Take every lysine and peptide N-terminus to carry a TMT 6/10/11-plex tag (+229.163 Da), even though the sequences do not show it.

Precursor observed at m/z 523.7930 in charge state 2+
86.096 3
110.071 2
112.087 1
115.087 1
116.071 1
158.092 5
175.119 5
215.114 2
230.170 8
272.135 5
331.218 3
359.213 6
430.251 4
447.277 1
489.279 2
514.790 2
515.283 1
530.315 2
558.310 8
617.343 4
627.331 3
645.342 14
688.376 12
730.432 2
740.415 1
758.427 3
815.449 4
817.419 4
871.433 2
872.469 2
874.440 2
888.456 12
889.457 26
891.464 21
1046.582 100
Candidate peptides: {"EAQSLGGR": "99%"}
Mods: only the fixed ones; Calculated mass: 1045.5719 Da; Precursor mass error: -0.4 ppm; Protein: Dehydrogenase/reductase SDR family member 1 (Dhrs1, Q99L04); Protein positions: 50-57; Organism: Mus musculus; Measured neutral mass: 1045.571 Da; Cleavage: one end was not made by the enzyme; Residues the ladder does not order: none
Assignments: 175.12 [y1]; 489.28 [y5]; 617.34 [y6]; 688.38 [y7]; 359.21 [b1]; 430.25 [b2]; 558.31 [b3]; 645.34 [b4]; 758.43 [b5]; 815.45 [b6]; 872.47 [b7]; 158.09 [y1-17]; 215.11 [y2-17]; 272.14 [y3-17]; 627.33 [b4-18]; 740.42 [b5-18]; 331.22 [a1]; 530.32 [a3]; 730.43 [a5]; 514.79 [precursor-18^2+]; 515.28 [precursor-17^2+]; 1046.58 [precursor]; 86.10 [L/I immonium]; 112.09 [R-17 immonium]; 230.17 [intact tag]

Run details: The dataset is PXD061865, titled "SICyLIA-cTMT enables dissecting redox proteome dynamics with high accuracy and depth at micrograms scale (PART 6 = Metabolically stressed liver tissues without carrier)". Source organism: Mus musculus. Conditions of this sample: strain: C57BL/6J background; material: liver; tmt channels: wild type and ob/ob mouse livers. Digestion protease: trypsin. Analysis was carried out on Orbitrap Fusion Lumos. The peak lists were processed by MaxQuant, which moves fragments of known charge to their 1+ m/z.